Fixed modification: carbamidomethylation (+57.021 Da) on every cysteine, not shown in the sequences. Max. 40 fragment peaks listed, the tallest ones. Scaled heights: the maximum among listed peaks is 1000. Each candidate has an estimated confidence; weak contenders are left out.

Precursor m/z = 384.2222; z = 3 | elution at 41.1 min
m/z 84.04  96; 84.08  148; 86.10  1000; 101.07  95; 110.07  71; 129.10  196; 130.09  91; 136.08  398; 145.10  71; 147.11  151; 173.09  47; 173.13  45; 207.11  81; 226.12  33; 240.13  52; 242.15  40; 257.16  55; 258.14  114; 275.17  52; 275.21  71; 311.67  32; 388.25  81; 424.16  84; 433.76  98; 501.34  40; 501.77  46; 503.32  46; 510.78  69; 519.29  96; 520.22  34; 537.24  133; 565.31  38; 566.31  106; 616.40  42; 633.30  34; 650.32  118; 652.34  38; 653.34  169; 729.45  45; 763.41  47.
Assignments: immonium Q-NH3 84.04, immonium K-NH3 84.08, immonium L/I 86.10, immonium Q 101.07, immonium H 110.07, y1-H2O 129.10, y1-NH3 130.09, y1 147.11, int(LQ) 242.15, a3 257.16, y2-NH3 258.14, y2 275.17, y3 388.25, int(GNHD) 424.16, y7 2+ 433.76, y4 501.34, y9-NH3 2+ 510.78, y9 2+ 519.29, b5-NH3 520.22, b5 537.24, b6-NH3 633.30, b6 650.32, y6 729.45, b7 763.41
Suggested sequence: IGNHDIILQK (confidence 99%)
Mods: none; Elemental formula: C51H87N15O15; Bonds covered: 8 of 9; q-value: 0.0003; Source protein: adenosylhomocysteine nucleosidase (mtnN, D8DVQ8); Residues: 38-47; Species: Segatella baroniae; Precursor neutral mass: 1149.645 Da

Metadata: The analysed material came from Segatella baroniae B14. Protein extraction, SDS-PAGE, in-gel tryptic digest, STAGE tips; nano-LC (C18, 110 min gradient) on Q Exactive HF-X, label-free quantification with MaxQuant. Sample conditions: strain: B14; material: cells; medium: M2-B. The proteins had been digested by trypsin. Precursors were fragmented using HCD.